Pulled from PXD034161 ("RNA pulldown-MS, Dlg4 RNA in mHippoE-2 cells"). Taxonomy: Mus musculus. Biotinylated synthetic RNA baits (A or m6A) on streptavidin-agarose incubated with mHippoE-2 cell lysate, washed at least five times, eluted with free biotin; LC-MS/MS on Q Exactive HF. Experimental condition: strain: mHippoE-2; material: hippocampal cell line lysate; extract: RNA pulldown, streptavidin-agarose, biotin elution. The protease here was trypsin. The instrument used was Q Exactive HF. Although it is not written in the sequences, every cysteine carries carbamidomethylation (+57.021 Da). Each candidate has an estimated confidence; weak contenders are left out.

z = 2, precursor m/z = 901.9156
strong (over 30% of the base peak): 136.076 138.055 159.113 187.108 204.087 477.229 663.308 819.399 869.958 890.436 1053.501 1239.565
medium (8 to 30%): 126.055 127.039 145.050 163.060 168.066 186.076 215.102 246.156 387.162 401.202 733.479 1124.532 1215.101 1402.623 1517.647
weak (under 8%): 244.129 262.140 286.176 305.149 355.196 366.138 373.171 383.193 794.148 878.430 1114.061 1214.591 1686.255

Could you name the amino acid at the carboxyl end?
K, that is, lysine.

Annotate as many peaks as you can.
262.140 -> y2, 477.229 -> y4, 663.308 -> y5, 819.399 -> y7, 890.436 -> y8, 1053.501 -> y9, 1124.532 -> y10, 1239.565 -> y11, 1402.623 -> y12, 1517.647 -> y13, 187.108 -> b2, 286.176 -> b3, 401.202 -> b4, 244.129 -> y2-H2O, 373.171 -> y3-NH3, 383.193 -> b4-H2O, 159.113 -> a2, 215.102 -> int VD, 136.076 -> Y immonium

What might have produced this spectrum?
SVVDYN[Deamidated]AYAGVWSQDK, near certain

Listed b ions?
b2, b3 and b4.

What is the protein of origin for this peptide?
YTH domain-containing family protein 3 (Ythdf3, Q8BYK6), residues 481 to 496.

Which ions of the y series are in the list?
y2, y4, y5, y7, y8, y9, y10, y11, y12 and y13.

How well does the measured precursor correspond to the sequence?
The expected m/z is 901.9152, making the error +0.4 ppm.